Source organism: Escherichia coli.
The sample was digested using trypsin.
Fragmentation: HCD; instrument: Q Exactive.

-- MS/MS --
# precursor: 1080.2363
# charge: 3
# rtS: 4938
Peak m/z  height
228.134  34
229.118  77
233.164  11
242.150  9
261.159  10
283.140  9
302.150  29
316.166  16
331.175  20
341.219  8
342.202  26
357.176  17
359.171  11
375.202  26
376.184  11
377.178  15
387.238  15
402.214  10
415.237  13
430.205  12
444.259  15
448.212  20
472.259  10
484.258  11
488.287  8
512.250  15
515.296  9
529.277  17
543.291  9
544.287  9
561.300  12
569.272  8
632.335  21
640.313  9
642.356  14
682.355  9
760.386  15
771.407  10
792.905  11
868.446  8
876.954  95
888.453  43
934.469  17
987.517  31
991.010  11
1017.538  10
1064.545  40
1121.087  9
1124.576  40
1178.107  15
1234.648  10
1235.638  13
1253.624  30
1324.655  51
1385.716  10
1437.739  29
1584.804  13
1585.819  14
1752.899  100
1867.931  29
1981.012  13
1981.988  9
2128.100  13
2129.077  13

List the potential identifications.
{"VEIAGPGFINIFLDPAFLAEHVQQALASDR": "near certain, 99%"}

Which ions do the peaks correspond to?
[(228.134, "IN internal"), (229.118, "b_2"), (233.164, "FI-28 internal"), (242.150, "IAG internal"), (261.159, "FI internal"), (283.140, "AGPG internal"), (302.150, "PGF internal"), (316.166, "PAF internal"), (341.219, "INI internal"), (342.202, "b_3"), (359.171, "y_3-18"), (375.202, "FIN internal"), (376.184, "FLD internal"), (377.178, "y_3"), (430.205, "y_4-18"), (448.212, "y_4"), (488.287, "FINI internal"), (529.277, "PGFIN internal"), (543.291, "y_5-18"), (561.300, "y_5"), (632.335, "y_6"), (642.356, "PGFINI internal"), (760.386, "y_7"), (771.407, "b_8"), (792.905, "y_14^2"), (868.446, "y_16-17^2"), (876.954, "y_16^2"), (888.453, "y_8"), (934.469, "y_17^2"), (987.517, "y_9"), (991.010, "y_18^2"), (1064.545, "y_19^2"), (1121.087, "y_20^2"), (1124.576, "y_10"), (1178.107, "y_21^2"), (1234.648, "y_22^2"), (1253.624, "y_11"), (1324.655, "y_12"), (1437.739, "y_13"), (1584.804, "y_14"), (1585.819, "y_14 M+1"), (1752.899, "y_16"), (1867.931, "y_17"), (1981.012, "y_18"), (2128.100, "y_19")]